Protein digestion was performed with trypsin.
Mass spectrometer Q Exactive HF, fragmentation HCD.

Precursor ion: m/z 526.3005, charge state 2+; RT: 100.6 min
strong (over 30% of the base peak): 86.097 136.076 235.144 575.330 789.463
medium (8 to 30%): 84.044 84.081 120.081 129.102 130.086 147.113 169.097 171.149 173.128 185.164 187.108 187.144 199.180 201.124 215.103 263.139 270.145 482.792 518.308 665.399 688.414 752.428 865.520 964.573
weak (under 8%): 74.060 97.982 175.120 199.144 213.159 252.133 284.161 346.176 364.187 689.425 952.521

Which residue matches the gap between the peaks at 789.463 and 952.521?
A gap of 163.058 fits tyrosine (Y), residue mass 163.063.

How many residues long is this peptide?
The peptide is 9 residues long.

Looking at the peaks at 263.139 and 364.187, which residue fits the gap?
Gap: 101.048 | Match: threonine (T) | Residue mass: 101.048

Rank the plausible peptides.
VYTIGPVFR (confident)

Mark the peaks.
86.097 -> immonium L/I | 136.076 -> immonium Y | 235.144 -> a2 | 575.330 -> y5 | 789.463 -> y7 | 263.139 -> b2 | 120.081 -> immonium F | 688.414 -> y6 | 518.308 -> y4 | 175.120 -> y1 | 952.521 -> y8 | 364.187 -> b3 | 346.176 -> b3-H2O | 74.060 -> immonium T

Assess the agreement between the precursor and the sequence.
The theoretical m/z is 526.3004, which gives an error of +0.2 ppm.